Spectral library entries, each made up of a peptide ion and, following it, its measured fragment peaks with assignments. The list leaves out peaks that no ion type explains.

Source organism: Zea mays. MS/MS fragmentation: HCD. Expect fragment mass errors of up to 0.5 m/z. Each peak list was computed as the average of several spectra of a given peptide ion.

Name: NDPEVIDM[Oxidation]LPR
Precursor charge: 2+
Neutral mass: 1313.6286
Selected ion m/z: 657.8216
|Product m/z|relative abundance|ion|
|---:|---:|---:|
|230.14|19|b2|
|310.18|8|b3-NH3|
|456.25|13|b4|
|532.38|37|y4|
|533.36|10|y4 isotope|
|647.41|57|y5|
|760.48|100|y6|
|859.55|97|y7|
|988.60|33|y8|
|989.57|17|y8 isotope|
|1085.63|38|y9|
END
Probability: 99%

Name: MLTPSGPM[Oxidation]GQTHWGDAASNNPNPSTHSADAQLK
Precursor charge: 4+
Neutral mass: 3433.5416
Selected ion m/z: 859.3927
|Product m/z|relative abundance|ion|
|---:|---:|---:|
|147.15|11|y1|
|217.16|100|a2|
|245.18|55|b2|
|260.23|16|y2|
|346.17|34|b3|
|459.40|31|y4|
|577.98|48|y11²⁺|
|683.59|58|y13²⁺|
|732.55|26|y7|
|773.49|86|y22³⁺|
|797.63|17|y15²⁺|
|841.26|23|y16²⁺|
|869.55|20|y8|
|876.63|12|y17²⁺|
|912.18|17|y18²⁺|
|998.25|43|y20²⁺|
|1030.84|68|y30³⁺|
|1064.49|15|y31³⁺|
|1154.66|82|y11|
|1155.67|32|y11 isotope|
|1365.79|29|y13|
|1366.83|12|y13 isotope|
END
Probability: 85%
Close rivals: MLTPSGPMGQTHW[Oxidation]GDAASNNPNPSTHSADAQLK, probability 10%

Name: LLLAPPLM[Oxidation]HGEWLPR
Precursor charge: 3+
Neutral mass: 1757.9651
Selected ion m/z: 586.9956
|Product m/z|relative abundance|ion|
|---:|---:|---:|
|157.13|4|y1-H2O|
|159.07|2|Imm-W|
|175.15|3|y1|
|199.19|32|a2|
|227.19|28|b2|
|272.16|6|y2|
|340.25|6|b3|
|447.90|2|y7²⁺|
|450.49|8|y11³⁺|
|571.39|6|y4|
|577.92|4|y9²⁺|
|594.54|16|b11²⁺|
|626.52|16|y10²⁺|
|675.12|100|y11²⁺|
|710.61|7|y12²⁺|
|757.47|9|y6|
|758.51|3|y6 isotope|
|847.51|5|b8-H2O|
|894.55|10|y7|
|895.56|4|y7 isotope|
|1251.67|6|y10|
|1252.69|3|y10 isotope|
END
Probability: 99%

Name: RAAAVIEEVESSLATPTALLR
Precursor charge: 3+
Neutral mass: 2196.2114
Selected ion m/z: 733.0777
|Product m/z|relative abundance|ion|
|---:|---:|---:|
|270.19|5|y2-H2O|
|441.38|4|a5|
|535.05|20|b10²⁺|
|578.57|3|b11²⁺|
|582.48|31|b6|
|583.47|7|b6 isotope|
|670.53|64|y6|
|671.54|18|y6 isotope|
|694.47|9|b7-NH3|
|711.52|34|b7|
|712.53|10|b7 isotope|
|727.57|12|p-H2O³⁺|
|771.61|57|y7|
|772.57|18|y7 isotope|
|812.56|8|a8|
|823.48|2|b8-NH3|
|840.59|94|b8|
|841.58|30|b8 isotope|
|842.60|100|y8|
|843.59|32|y8 isotope|
|911.65|7|a9|
|937.66|7|y9-H2O|
|939.62|34|b9|
|955.70|24|y9|
|956.70|10|y9 isotope|
|1042.70|16|y10|
|1068.65|19|b10|
|1111.72|7|y11-H2O|
|1138.63|3|b11-NH3|
|1155.67|4|b11|
|1156.66|2|b11 isotope|
|1224.71|32|b12-H2O|
|1225.68|15|b12-H2O isotope|
|1242.71|11|b12|
|1243.69|5|b12 isotope|
|1258.77|10|y12|
|1259.74|4|y12 isotope|
|1357.83|2|y13|
END
Probability: 99%

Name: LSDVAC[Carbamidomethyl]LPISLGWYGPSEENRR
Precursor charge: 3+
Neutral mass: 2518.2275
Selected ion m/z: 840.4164
|Product m/z|relative abundance|ion|
|---:|---:|---:|
|173.15|3|a2|
|175.18|3|y1|
|183.20|5|b2-H2O|
|201.20|3|b2|
|298.22|12|b3-H2O|
|316.24|15|b3|
|331.23|2|y2|
|387.28|9|a4|
|415.32|3|b4|
|445.37|2|y3|
|458.30|3|a5|
|468.34|2|b5-H2O|
|486.42|2|b5|
|646.41|2|b6|
|676.12|4|y11²⁺|
|732.63|3|y12²⁺|
|776.15|6|y13²⁺|
|871.97|2|y15-H2O²⁺|
|881.26|100|y15²⁺|
|927.57|4|y8-NH3|
|937.77|29|y16²⁺|
|1017.83|62|y17²⁺|
|1053.36|85|y18²⁺|
|1090.61|3|y9-NH3|
|1102.88|16|y19²⁺|
|1160.38|19|y20²⁺|
|1203.89|11|y21²⁺|
END
Probability: 99%